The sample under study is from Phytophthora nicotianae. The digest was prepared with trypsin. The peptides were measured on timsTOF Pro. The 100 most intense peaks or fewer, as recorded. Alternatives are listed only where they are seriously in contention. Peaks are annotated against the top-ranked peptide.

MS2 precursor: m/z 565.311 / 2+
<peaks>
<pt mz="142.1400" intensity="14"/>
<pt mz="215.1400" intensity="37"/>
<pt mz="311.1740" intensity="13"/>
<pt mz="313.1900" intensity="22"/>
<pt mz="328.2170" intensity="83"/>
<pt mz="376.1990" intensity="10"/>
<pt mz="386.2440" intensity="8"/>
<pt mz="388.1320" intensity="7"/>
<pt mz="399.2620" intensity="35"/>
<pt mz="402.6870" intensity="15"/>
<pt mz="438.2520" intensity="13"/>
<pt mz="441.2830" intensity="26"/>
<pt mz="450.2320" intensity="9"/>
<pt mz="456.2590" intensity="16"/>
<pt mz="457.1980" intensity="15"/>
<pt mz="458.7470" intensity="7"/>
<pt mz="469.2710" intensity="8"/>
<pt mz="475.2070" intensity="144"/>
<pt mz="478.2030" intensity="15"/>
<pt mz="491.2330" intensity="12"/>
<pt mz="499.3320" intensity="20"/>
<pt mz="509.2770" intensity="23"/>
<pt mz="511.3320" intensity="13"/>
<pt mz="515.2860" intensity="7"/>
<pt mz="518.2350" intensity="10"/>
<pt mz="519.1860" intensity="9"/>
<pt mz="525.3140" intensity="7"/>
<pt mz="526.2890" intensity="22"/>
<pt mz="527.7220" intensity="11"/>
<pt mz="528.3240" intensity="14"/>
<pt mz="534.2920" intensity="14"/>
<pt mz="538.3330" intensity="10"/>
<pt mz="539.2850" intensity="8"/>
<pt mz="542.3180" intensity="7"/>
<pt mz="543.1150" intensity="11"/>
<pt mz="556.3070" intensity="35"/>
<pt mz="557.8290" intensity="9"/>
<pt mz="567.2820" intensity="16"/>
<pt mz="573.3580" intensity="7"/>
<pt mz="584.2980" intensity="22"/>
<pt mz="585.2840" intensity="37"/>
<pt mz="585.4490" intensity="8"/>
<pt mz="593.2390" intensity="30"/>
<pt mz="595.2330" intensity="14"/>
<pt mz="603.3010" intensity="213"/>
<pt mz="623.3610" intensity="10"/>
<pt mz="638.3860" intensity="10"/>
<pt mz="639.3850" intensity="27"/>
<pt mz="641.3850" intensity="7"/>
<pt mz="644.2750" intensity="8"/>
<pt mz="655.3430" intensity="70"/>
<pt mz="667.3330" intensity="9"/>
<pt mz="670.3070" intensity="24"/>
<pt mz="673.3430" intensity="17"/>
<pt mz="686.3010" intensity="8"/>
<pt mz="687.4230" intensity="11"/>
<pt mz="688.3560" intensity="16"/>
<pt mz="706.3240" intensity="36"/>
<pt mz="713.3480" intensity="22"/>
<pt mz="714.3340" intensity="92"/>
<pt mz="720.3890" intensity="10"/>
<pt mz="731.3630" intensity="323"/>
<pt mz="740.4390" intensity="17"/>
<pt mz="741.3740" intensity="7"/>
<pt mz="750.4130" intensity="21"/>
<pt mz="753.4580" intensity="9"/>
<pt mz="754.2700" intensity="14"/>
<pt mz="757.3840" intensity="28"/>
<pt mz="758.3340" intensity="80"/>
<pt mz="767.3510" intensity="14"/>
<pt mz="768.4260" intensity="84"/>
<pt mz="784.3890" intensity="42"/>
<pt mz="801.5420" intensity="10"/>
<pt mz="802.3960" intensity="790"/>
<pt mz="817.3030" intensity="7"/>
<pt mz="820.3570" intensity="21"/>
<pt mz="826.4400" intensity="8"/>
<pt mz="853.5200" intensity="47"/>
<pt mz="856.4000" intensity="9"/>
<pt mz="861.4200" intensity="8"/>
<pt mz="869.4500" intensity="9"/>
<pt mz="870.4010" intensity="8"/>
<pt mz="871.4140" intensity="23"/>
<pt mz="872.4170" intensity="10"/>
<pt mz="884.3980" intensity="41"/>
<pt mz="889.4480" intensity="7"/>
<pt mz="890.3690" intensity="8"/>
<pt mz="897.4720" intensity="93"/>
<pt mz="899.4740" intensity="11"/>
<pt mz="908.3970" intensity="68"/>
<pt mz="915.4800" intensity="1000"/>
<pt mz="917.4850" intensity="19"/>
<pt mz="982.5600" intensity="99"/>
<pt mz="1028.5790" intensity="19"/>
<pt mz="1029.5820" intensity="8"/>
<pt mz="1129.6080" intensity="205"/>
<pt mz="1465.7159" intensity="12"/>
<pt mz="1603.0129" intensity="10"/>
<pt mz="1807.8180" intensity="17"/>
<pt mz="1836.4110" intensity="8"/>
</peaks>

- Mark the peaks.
  915.4800 y8, 802.3960 y7, 731.3630 y6, 603.3010 y5, 1129.6080 p, 475.2070 y4, 982.5600 b9, 897.4720 y8-H2O, 714.3340 y6-NH3, 328.2170 b6++, 853.5200 b8, 784.3890 y7-H2O, 215.1400 b2, 585.2840 y5-H2O, 556.3070 p-H2O++, 399.2620 b4, 441.2830 internal LAQK, 313.1900 internal LAQ, 713.3480 y6-H2O, 1028.5790 y9, 457.1980 y4-H2O, 638.3860 b6-NH3, 1029.5820 y9 isotope

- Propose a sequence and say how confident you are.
  TLLAQKPTEE (prob. 0.99)

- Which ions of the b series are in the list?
  b2, b4, b6, b8 and b9.